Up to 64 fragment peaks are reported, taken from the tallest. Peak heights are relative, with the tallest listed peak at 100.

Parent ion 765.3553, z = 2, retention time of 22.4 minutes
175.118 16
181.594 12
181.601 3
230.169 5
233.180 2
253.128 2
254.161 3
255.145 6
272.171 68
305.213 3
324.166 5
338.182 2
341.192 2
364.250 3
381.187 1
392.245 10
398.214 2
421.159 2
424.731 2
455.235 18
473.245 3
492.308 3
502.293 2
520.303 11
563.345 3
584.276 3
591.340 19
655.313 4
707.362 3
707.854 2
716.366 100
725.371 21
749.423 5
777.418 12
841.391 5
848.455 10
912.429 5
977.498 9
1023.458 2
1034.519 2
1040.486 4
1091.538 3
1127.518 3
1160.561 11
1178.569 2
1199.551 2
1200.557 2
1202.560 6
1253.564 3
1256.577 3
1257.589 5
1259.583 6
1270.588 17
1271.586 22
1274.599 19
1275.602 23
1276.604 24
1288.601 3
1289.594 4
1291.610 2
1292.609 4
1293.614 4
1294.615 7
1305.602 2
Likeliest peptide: (tmtpro)-SQAWAEGGS(ph)PR, 0.99
Formula: C56[13C]7H98N17[15N]2O23P
Calculated monoisotopic mass: 1528.6996 Da
Matched intensity: 60%
Cleavages seen: 10 of 10
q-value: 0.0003
Neutral mass: 1528.696 Da
Ion assignments:
175.118 y1
254.161 y2-H2O
255.145 y2-NH3
272.171 y2
305.213 tag ion
341.192 y3-H3PO4
364.250 a1
392.245 b1
398.214 y4-H3PO4
421.159 y3-H2O
455.235 y5-H3PO4
492.308 a2
502.293 b2-H2O
520.303 b2
563.345 a3
584.276 y6-H3PO4
591.340 b3
655.313 y7-H3PO4
716.366 p-H3PO4^2
749.423 a4
777.418 b4
841.391 y8-H3PO4
848.455 b5
912.429 y9-H3PO4
977.498 b6
1034.519 b7
1040.486 y10-H3PO4
1091.538 b8
1160.561 b9-H3PO4

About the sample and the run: Sample species: Mus musculus. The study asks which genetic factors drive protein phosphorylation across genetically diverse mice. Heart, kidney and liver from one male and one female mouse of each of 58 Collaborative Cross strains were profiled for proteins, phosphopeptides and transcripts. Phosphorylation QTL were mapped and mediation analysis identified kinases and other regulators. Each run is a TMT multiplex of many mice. Sample details: strain: Collaborative Cross strains (mixed in multiplex); material: heart; treatment: fasted 6 hours; extract: Fe-NTA phosphopeptide enrichment; multiplexed samples: male and female mice of 58 Collaborative Cross strains plus pooled reference. Cleaved with trypsin. The spectra were recorded with HCD fragmentation.